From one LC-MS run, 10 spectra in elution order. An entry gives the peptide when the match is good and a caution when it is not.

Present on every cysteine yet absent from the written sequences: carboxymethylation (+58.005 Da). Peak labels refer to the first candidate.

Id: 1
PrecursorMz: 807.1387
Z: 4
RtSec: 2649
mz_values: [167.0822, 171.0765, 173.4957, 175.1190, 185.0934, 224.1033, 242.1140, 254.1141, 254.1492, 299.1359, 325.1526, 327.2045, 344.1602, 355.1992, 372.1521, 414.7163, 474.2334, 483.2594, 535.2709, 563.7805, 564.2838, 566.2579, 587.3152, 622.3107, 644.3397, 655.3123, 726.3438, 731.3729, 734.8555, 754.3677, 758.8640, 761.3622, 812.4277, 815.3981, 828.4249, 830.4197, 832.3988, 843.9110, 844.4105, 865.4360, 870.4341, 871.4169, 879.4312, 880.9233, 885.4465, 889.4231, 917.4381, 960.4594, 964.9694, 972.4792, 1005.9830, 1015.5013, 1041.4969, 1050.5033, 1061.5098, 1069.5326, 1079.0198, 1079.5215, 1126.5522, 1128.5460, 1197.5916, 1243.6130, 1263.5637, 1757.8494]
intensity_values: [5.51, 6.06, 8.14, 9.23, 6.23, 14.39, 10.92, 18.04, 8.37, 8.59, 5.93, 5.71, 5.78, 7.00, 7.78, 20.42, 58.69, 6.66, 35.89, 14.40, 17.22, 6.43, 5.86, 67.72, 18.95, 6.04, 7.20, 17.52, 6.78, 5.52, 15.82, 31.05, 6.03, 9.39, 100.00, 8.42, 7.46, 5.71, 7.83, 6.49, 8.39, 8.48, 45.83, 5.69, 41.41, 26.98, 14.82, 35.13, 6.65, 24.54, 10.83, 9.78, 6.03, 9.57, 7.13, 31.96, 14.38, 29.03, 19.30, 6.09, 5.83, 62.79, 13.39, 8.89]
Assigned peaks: 175.1190 is y1; 474.2334 is y4; 587.3152 is y5; 644.3397 is y6; 731.3729 is y7; 828.4249 is y8; 414.7163 is y8++; 885.4465 is y9; 972.4792 is y10; 1069.5326 is y11; 535.2709 is y11++; 1126.5522 is y12; 563.7805 is y12++; 1197.5916 is y13; 734.8555 is y16++; 242.1140 is b3; 299.1359 is b4; 566.2579 is b7; 1263.5637 is b14; 758.8640 is b17++; 815.3981 is b18++; 843.9110 is b19++; 1757.8494 is b20; 879.4312 is b20++; 1050.5033 is b24++; 1079.0198 is b25++; 344.1602 is y3-NH3; 726.3438 is y16-NH3++; 224.1033 is b3-H2O; 1005.9830 is b23-H2O++; 1041.4969 is b24-H2O++; 167.0822 is internal-PS-H2O; 171.0765 is internal-P(+15.99)G; 185.0934 is internal-PS; 254.1492 is internal-PGV; 325.1526 is internal-GPP(+15.99)G; 327.2045 is internal-GVLG; 355.1992 is internal-LGAP(+15.99); 564.2838 is y12++ 13C; 844.4105 is b19++ 13C; 1079.5215 is b25++ 13C
Peptide matches:
1. GPSGPP(+15.99)GPDGNKGEPGVLGAP(+15.99)GTAGPSGPSGLP(+15.99)GER (70%)

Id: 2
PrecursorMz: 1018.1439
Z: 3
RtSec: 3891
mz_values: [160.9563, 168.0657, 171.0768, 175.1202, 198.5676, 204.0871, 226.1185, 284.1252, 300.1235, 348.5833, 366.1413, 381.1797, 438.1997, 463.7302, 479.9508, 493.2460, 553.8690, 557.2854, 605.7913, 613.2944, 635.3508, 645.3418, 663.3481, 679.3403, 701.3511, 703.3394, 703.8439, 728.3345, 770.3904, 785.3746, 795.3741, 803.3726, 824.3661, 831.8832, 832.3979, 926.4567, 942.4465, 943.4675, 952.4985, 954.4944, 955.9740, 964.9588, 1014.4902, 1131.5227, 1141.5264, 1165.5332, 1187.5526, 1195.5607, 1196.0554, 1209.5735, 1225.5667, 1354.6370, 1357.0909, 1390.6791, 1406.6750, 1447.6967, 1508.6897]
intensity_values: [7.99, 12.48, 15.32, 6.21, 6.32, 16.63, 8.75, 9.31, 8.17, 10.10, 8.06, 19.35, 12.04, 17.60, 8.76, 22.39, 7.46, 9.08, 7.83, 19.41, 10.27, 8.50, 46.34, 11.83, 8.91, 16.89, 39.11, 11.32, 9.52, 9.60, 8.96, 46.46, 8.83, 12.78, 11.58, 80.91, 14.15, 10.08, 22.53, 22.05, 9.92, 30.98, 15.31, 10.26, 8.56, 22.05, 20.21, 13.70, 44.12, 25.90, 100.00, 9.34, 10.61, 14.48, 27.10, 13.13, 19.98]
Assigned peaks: 175.1202 is y1; 557.2854 is y5; 701.3511 is y7; 926.4567 is y10; 463.7302 is y10++; 1225.5667 is y13; 613.2944 is y13++; 1508.6897 is y16; 803.3726 is y17++; 831.8832 is y18++; 1195.5607 is y25++; 663.3481 is b8; 1390.6791 is b15; 1447.6967 is b16; 645.3418 is b8-H2O; 635.3508 is a8; 171.0768 is internal-P(+15.99)G; 226.1185 is internal-PQ; 284.1252 is internal-PGE; 381.1797 is internal-PPGE; 493.2460 is internal-P(+15.99)GPPGA
Peptide matches:
1. GLP(+15.99)GPPGAP(+15.99)GPQGFQGPPGEP(+15.99)GEPGASGPMGPR (15%)
2. GLPGPP(+15.99)GAP(+15.99)GPQGFQGPPGEP(+15.99)GEPGASGPMGPR (15%)

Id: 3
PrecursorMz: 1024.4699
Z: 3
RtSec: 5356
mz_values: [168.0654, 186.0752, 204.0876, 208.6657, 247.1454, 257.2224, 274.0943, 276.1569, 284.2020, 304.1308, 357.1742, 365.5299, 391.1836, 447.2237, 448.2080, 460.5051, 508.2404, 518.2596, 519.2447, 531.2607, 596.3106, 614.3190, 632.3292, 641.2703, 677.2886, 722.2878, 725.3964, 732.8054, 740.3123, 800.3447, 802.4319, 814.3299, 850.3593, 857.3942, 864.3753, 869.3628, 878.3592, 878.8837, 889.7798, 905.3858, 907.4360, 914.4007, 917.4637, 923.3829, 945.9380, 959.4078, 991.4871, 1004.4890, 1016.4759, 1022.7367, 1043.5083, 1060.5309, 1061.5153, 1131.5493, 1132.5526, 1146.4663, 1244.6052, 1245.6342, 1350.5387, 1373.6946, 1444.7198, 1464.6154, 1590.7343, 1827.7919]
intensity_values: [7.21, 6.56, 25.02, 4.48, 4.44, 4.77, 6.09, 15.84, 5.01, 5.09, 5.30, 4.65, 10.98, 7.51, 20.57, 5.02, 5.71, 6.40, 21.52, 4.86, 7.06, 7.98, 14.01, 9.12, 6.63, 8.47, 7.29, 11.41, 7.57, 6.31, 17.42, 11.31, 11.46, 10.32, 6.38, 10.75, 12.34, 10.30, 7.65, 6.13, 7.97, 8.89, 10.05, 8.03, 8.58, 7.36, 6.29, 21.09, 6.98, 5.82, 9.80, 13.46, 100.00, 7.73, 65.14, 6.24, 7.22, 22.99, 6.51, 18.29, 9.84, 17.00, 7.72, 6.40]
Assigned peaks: 276.1569 is y2; 391.1836 is y3; 448.2080 is y4; 519.2447 is y5; 632.3292 is y6; 802.4319 is y8; 917.4637 is y9; 1004.4890 is y10; 1061.5153 is y11; 531.2607 is y11++; 1132.5526 is y12; 1245.6342 is y13; 1373.6946 is y15; 1444.7198 is y16; 247.1454 is b2; 508.2404 is b5; 959.4078 is b10; 1464.6154 is b17; 614.3190 is y6-H2O; 1043.5083 is y11-H2O
Peptide matches:
1. FVSSSSSGGYGGGYGGGYAGALAGSDGLLAGN(+0.98)EK (99%)
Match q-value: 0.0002
Protein match: Keratin, type I cytoskeletal 19 (KRT19, A0A8D1XKL1)
Residues: 52-85

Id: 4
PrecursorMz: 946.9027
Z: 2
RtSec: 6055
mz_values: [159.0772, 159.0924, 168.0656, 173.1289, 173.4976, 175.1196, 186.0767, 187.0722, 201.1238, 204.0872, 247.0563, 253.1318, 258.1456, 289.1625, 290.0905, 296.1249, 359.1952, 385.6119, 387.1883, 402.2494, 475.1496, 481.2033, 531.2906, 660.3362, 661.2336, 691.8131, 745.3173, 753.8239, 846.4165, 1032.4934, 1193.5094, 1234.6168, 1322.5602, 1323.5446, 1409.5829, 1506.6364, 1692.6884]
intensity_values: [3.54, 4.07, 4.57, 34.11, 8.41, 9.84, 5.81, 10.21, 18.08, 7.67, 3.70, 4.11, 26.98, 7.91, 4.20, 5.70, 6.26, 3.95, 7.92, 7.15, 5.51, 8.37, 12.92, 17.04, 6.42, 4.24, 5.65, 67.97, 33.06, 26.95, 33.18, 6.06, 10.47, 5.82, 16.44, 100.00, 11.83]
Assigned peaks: 175.1196 is y1; 289.1625 is y2; 402.2494 is y3; 531.2906 is y4; 660.3362 is y5; 846.4165 is y6; 1032.4934 is y7; 1193.5094 is y8; 1322.5602 is y9; 1409.5829 is y10; 1506.6364 is y11; 753.8239 is y11++; 1692.6884 is y13; 201.1238 is b2; 258.1456 is b3; 387.1883 is b4; 173.1289 is a2; 359.1952 is a4; 159.0772 is internal-GE-CO; 187.0722 is internal-GE; 475.1496 is internal-PSEC; 661.2336 is internal-PSECW; 159.0924 is Imm-W
Peptide matches:
1. SLGEPSECWWEEINR (90%)
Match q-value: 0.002

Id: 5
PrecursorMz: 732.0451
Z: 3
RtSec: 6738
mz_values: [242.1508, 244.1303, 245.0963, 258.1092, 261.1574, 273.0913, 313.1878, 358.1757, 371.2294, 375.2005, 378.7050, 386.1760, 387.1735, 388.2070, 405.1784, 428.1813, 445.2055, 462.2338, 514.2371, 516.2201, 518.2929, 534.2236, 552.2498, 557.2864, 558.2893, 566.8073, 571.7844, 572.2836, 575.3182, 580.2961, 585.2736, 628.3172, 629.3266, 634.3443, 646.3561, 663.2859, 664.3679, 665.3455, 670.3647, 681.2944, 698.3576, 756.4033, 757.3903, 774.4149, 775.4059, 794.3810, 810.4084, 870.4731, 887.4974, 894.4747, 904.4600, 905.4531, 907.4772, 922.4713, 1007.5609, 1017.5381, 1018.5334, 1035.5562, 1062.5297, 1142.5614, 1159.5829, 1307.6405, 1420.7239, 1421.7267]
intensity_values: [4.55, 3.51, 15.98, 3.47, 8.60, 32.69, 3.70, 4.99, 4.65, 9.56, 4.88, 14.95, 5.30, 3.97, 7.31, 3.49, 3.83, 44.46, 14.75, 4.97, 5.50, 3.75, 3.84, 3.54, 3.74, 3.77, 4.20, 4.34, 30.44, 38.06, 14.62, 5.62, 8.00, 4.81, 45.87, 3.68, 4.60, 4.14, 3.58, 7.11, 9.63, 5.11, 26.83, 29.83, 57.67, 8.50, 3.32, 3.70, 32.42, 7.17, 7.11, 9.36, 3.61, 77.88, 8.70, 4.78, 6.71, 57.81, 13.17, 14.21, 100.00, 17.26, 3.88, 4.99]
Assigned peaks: no assignments
Peptide matches: not identified

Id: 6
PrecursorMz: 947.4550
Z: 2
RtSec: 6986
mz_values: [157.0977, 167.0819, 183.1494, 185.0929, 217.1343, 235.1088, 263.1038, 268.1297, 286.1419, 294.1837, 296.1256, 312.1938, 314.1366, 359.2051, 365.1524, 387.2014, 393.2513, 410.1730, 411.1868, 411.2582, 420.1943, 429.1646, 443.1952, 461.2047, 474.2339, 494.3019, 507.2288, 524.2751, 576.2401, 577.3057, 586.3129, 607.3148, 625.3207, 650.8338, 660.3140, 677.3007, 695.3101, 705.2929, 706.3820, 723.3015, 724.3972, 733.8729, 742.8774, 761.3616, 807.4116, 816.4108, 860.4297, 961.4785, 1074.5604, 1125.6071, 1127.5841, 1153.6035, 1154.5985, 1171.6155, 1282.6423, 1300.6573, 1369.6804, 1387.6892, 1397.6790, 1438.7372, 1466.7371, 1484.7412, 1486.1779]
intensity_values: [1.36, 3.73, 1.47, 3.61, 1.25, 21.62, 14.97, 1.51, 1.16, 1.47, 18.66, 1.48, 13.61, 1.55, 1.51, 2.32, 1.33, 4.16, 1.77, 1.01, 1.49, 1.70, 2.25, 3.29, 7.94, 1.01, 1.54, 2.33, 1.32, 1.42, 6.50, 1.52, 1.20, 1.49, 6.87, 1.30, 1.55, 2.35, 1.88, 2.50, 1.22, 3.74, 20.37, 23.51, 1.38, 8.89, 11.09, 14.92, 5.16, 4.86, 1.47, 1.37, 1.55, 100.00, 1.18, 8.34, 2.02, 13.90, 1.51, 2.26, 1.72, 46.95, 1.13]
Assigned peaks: 359.2051 is y3; 474.2339 is y4; 660.3140 is y5; 761.3616 is y6; 860.4297 is y7; 961.4785 is y8; 1074.5604 is y9; 1171.6155 is y10; 586.3129 is y10++; 1300.6573 is y11; 650.8338 is y11++; 1387.6892 is y12; 1484.7412 is y13; 742.8774 is y13++; 816.4108 is y14++; 263.1038 is b2; 410.1730 is b3; 507.2288 is b4; 723.3015 is b6; 1153.6035 is y10-H2O; 1154.5985 is y10-NH3; 577.3057 is y10-H2O++; 1282.6423 is y11-H2O; 1369.6804 is y12-H2O; 1466.7371 is y13-H2O; 733.8729 is y13-H2O++; 807.4116 is y14-H2O++; 705.2929 is b6-H2O; 235.1088 is a2; 695.3101 is a6; 157.0977 is internal-PS-CO; 167.0819 is internal-PS-H2O; 185.0929 is internal-PS; 294.1837 is internal-PLT-H2O; 296.1256 is internal-PSE-H2O; 312.1938 is internal-PLT; 314.1366 is internal-PSE; 387.2014 is internal-VTW; 411.1868 is internal-PSEP; 461.2047 is internal-FPSE; 524.2751 is internal-PSEPL; 625.3207 is internal-PSEPLT
Peptide matches:
1. DFFPSEPLTVTWS(+27.99)PSR (45%)
2. DFFPSEPLTVTWSPS(+27.99)R (40%)

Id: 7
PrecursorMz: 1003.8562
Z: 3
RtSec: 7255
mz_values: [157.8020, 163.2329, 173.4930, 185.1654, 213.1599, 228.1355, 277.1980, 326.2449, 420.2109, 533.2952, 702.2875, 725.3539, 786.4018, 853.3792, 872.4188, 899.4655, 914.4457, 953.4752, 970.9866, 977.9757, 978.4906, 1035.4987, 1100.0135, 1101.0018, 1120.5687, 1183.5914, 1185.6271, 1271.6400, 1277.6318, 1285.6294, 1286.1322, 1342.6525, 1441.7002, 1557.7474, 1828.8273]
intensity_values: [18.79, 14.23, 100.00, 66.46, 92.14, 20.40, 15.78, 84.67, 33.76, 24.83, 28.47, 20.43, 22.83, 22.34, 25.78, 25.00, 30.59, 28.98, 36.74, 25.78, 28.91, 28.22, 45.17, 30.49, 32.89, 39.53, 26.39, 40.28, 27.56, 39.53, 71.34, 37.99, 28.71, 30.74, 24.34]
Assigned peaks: 420.2109 is y4; 533.2952 is y5; 1271.6400 is y11; 914.4457 is y17++; 970.9866 is y18++; 1285.6294 is y24++; 213.1599 is b2; 326.2449 is b3; 185.1654 is a2; 1286.1322 is y24++ 13C
Peptide matches:
1. VLLLSEDGQILAEADGLSTNHWLIGTDK at M+1 (55%)
2. VLLLSEDGQ(+0.98)ILAEADGLSTNHWLIGTDK (30%)

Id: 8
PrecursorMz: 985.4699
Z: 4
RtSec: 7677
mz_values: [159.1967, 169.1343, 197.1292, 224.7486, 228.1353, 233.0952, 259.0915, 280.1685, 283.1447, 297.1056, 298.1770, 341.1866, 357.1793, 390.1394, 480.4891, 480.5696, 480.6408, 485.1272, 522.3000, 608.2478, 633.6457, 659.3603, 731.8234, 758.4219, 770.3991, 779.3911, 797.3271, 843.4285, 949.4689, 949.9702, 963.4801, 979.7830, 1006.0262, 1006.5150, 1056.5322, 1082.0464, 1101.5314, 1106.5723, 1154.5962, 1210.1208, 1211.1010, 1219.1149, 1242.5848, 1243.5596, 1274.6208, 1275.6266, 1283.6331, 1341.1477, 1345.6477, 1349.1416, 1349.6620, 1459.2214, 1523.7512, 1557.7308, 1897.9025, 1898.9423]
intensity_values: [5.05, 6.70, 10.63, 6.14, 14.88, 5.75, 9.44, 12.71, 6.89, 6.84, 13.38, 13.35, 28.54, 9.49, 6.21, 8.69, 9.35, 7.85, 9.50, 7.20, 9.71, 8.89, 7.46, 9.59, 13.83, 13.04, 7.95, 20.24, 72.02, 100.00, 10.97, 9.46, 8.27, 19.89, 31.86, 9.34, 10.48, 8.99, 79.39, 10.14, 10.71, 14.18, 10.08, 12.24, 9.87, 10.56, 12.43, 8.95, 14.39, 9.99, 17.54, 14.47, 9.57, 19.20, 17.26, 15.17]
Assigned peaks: 522.3000 is y4; 659.3603 is y5; 758.4219 is y6; 1345.6477 is y11; 1557.7308 is y13; 843.4285 is y14++; 1897.9025 is y16; 949.4689 is y16++; 1056.5322 is y18++; 1154.5962 is y20++; 1219.1149 is y21++; 1283.6331 is y22++; 1349.1416 is y23++; 228.1353 is b2; 357.1793 is b3; 1242.5848 is b10; 1210.1208 is y21-H2O++; 1274.6208 is y22-H2O++; 169.1343 is internal-PV-CO; 197.1292 is internal-PV; 259.0915 is internal-EE; 280.1685 is internal-PVT-H2O; 298.1770 is internal-PVT; 949.9702 is y16++ 13C
Peptide matches:
1. LNEIDFYEAFMEEPVTIPDKPN(+0.98)SEEEIVHFVEK (85%)
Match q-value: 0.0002

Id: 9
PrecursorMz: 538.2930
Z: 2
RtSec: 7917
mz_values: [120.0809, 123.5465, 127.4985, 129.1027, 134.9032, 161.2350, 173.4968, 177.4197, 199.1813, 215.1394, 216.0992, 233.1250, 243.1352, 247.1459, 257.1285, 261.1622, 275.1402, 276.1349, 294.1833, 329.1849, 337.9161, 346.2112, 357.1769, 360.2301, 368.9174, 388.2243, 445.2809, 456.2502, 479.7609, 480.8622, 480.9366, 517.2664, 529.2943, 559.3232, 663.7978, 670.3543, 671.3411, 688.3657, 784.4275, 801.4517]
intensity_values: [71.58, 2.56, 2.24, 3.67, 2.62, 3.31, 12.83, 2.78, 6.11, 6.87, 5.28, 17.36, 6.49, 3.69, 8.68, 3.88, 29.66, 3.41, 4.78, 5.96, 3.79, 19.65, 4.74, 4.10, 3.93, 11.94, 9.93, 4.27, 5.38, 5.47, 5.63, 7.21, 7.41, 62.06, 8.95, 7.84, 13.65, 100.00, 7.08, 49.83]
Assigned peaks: 445.2809 is y4; 559.3232 is y5; 688.3657 is y6; 801.4517 is y7; 275.1402 is b2; 388.2243 is b3; 517.2664 is b4; 129.1027 is y1-H2O; 670.3543 is y6-H2O; 671.3411 is y6-NH3; 784.4275 is y7-NH3; 257.1285 is b2-H2O; 247.1459 is a2; 360.2301 is a3; 529.2943 is parent-H2O++; 215.1394 is internal-LE-CO; 243.1352 is internal-LE; 261.1622 is internal-FL; 357.1769 is internal-LEN; 120.0809 is Imm-F
Peptide matches:
1. (+27.99)-VFLENGQIK (85%)
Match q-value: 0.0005

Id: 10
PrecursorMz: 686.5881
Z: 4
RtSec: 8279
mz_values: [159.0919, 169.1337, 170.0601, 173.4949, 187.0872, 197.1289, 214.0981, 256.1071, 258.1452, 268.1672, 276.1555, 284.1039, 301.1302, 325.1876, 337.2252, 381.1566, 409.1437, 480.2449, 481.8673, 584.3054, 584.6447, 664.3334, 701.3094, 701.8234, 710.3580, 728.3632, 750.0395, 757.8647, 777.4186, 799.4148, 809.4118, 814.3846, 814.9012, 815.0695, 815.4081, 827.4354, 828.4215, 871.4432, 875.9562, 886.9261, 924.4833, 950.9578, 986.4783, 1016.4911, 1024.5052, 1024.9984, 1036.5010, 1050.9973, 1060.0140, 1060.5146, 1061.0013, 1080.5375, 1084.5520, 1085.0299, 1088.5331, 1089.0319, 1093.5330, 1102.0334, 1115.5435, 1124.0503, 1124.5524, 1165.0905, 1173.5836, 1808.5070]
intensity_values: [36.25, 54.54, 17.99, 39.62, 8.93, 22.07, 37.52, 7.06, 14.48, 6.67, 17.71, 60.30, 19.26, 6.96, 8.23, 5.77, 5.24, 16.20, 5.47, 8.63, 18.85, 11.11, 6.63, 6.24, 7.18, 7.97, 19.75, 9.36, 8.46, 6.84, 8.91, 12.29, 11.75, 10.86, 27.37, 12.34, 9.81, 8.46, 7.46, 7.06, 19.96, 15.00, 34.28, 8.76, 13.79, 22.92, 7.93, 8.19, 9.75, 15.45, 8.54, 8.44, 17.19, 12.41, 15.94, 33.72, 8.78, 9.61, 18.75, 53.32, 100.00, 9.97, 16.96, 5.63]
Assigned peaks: 276.1555 is y2; 701.3094 is y13++; 757.8647 is y14++; 814.3846 is y15++; 1024.5052 is y19++; 1060.0140 is y20++; 1088.5331 is y21++; 1124.0503 is y22++; 1173.5836 is y23++; 301.1302 is b2; 258.1452 is y2-H2O; 187.0872 is y3-H2O++; 1050.9973 is y20-H2O++; 1115.5435 is y22-NH3++; 1165.0905 is y23-NH3++; 284.1039 is b2-NH3; 381.1566 is b3-NH3; 268.1672 is internal-PVA; 325.1876 is internal-PVAG; 409.1437 is internal-E(+37.95)GLA; 159.0919 is Imm-W; 1024.9984 is y19++ 13C; 1060.5146 is y20++ 13C; 1089.0319 is y21++ 13C; 1124.5524 is y22++ 13C
Peptide matches:
1. WNPVAGASGYLILYAPLTEGLAGDEK plus a calcium ion in place of two protons (+37.947 Da), site not determined (40%)

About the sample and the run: The biological source of the sample is Sus scrofa. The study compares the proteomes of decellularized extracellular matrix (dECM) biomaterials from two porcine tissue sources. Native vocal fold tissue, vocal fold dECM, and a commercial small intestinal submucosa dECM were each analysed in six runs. Recorded for this sample: material: vocal fold; treatment: decellularized. For digestion, trypsin was used. MS used: Orbitrap Fusion.